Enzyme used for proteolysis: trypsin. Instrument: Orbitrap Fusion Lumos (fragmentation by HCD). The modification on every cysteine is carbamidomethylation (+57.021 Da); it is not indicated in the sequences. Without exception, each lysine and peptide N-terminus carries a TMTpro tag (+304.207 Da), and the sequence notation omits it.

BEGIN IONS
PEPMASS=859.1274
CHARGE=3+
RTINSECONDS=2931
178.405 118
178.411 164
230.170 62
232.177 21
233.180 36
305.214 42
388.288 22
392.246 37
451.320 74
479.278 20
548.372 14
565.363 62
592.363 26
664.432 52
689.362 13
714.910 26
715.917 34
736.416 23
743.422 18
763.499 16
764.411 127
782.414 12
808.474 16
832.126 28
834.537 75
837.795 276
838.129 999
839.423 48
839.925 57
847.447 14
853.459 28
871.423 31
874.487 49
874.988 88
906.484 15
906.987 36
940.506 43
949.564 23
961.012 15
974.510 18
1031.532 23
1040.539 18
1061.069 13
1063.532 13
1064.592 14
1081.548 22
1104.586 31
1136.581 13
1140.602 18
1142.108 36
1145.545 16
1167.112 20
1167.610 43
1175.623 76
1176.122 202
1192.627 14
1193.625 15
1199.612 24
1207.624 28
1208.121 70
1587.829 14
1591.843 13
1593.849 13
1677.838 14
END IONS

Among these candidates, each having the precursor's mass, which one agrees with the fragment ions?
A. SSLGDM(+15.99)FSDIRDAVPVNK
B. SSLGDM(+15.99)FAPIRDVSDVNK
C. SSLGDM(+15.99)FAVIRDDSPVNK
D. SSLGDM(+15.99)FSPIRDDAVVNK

The answer is D.

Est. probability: 99%
Ion assignments: y1 451.320, y2 565.363, y3 664.432, y4 763.499, y5 834.537, y6 949.564, y7 1064.592, y10^2+ 715.917, y13^2+ 906.484, b1 392.246, b2 479.278, b3 592.363, b5 764.411, b8 1145.545, b13^2+ 871.423, y13-CH4SO^2+ 874.487, y16-NH3^2+ 1040.539, b6-CH4SO 847.447, b8-CH4SO 1081.548, b13-CH4SO 1677.838, a5 736.416, precursor-CH4SO^3+ 837.795, precursor-NH3^3+ 853.459, whole tag 305.214, y13-CH4SO^2+ M+1 874.988